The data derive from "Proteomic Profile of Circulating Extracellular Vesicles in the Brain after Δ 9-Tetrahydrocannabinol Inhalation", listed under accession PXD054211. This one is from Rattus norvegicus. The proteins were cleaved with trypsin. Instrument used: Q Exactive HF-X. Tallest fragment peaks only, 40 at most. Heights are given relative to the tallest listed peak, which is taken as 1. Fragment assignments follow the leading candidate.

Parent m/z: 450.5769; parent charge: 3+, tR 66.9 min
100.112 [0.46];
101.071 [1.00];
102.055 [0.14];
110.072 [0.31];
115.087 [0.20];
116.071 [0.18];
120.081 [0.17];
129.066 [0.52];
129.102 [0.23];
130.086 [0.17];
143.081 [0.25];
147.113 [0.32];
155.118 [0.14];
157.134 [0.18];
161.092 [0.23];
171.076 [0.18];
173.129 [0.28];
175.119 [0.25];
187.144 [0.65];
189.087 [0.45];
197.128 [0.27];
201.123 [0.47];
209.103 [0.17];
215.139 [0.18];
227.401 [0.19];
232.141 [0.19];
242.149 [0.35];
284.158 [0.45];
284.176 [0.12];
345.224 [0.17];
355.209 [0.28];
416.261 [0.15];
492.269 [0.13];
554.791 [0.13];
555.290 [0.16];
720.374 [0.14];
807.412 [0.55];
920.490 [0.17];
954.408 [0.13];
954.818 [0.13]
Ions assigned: y(1) +K (147.11), y(3) +AH (355.21), y(4) +H (492.27), y(6) +DL (720.37), y(7) +S (807.41), y(8) +L (920.49), y(10)++ +ST (554.79), b(2) +GA (129.07), b(3) +L (242.15), y(1)-H2O (129.10), y(1)-NH3 (130.09), a(2) (101.07), Imm-H (110.07), y(10)++ iso1 (555.29)
Rank 1: GALSTLSDLHAHK
Probability: 99%
Alternative assignments: none in contention
PTMs: none
Molecular formula: C58H96N18O19
Precursor error: -0.8 ppm
Bonds covered: 8 of 12
Observed mass: 1348.709 Da